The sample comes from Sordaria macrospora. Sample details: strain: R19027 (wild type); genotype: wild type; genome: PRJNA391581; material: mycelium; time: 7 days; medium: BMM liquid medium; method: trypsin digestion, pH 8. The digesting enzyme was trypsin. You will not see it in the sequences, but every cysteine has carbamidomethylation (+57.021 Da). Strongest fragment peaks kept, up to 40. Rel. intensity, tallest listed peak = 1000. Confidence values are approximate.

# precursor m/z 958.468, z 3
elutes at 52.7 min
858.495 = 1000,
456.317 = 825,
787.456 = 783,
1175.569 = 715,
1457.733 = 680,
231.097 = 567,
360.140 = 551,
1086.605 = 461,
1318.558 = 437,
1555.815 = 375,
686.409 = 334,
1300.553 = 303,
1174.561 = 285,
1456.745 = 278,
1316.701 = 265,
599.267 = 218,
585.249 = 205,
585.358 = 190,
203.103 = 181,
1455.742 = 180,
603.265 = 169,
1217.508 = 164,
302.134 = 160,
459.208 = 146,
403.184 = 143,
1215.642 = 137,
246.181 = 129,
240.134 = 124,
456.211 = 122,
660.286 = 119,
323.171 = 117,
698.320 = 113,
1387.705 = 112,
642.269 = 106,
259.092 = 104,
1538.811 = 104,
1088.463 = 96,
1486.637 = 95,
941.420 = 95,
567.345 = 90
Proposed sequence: TEATAEGPTTEETPAATEEVATTEPIVK
Confidence in the match: 0.99
Formula: C121H197N29O51
Calculated monoisotopic mass: 2872.3713 Da
Explained intensity: 79%
Backbone bonds with an ion: 18 of 27
From protein: PH domain-containing protein (SMACR_00211, A0A8S9A1B3)
Location: 249-276
Species: Sordaria macrospora
Precursor neutral mass: 2872.382 Da
Peak labels: 858.495 y8 | 456.317 y4 | 787.456 y7 | 231.097 b2 | 360.140 int TEE | 1086.605 y10 | 1318.558 b13 | 1555.815 y15 | 686.409 y6 | 1300.553 b13-H2O | 1316.701 y12 | 599.267 int PAATEE | 585.249 b6-H2O | 585.358 y5 | 203.103 a2 | 603.265 b6 | 1217.508 b12 | 302.134 b3 | 459.208 int TEEV | 403.184 b4 | 1215.642 y11 | 246.181 y2 | 240.134 int PAA | 456.211 b5-H2O | 660.286 b7 | 1387.705 y13 | 642.269 b7-H2O | 259.092 int EE | 1538.811 y15-NH3 | 1088.463 b11 | 1486.637 b15 | 941.420 b10-H2O | 567.345 y5-H2O